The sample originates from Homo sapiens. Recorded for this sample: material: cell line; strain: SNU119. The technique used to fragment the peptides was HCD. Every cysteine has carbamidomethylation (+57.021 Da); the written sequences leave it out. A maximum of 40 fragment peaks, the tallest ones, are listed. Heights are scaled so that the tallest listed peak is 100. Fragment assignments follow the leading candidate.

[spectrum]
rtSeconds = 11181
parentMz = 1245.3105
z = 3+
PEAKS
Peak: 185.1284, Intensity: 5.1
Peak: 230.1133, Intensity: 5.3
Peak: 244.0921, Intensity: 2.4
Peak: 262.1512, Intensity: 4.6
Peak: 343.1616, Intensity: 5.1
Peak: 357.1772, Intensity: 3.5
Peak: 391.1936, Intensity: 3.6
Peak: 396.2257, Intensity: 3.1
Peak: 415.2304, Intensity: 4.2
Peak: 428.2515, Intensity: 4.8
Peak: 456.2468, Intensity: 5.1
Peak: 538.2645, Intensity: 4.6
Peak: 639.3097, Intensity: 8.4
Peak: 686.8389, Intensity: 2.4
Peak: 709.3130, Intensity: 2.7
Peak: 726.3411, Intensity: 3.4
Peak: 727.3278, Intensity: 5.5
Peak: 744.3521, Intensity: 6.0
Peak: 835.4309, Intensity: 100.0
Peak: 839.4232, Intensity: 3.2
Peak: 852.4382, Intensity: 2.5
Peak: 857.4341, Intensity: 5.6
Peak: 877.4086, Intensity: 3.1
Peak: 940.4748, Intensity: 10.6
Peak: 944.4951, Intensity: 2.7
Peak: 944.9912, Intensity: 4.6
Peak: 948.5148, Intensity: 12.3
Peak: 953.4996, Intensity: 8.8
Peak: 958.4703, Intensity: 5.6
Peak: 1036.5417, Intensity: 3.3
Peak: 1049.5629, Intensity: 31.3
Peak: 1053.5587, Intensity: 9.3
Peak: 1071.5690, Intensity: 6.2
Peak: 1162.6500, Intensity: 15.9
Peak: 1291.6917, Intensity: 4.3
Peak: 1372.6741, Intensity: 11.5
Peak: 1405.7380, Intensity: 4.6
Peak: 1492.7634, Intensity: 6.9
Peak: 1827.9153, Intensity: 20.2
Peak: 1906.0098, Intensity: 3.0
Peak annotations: y2 262.1512; y3 391.1936; y4 538.2645; y5 639.3097; y7 835.4309; y8 948.5148; y9 1049.5629; y10 1162.6500; y11 1291.6917; y12 1405.7380; y13 1492.7634; y17 2+ 953.4996; y15-H2O 2+ 852.4382; y17-H2O 2+ 944.4951; y17-NH3 2+ 944.9912; b3-H2O 244.0921; b4-H2O 357.1772; b8-H2O 727.3278; internal-LA 185.1284; internal-TQ 230.1133
First choice: SSSLSPEGTLTVEAPM[Oxidation]PKLATQSNEITIPVTFESR
Confidence: 90%
Could also be: none
Elemental formula: C161H265N41O58S
Theoretical neutral mass: 3732.8768 Da
Share of listed intensity explained: 67%
Backbone bonds with an ion: 12 of 34
Organism: Homo sapiens
Measured neutral mass: 3732.910 Da
Residues the ladder does not order: S1-K18, L19-Q22, P29-V30, S34-R35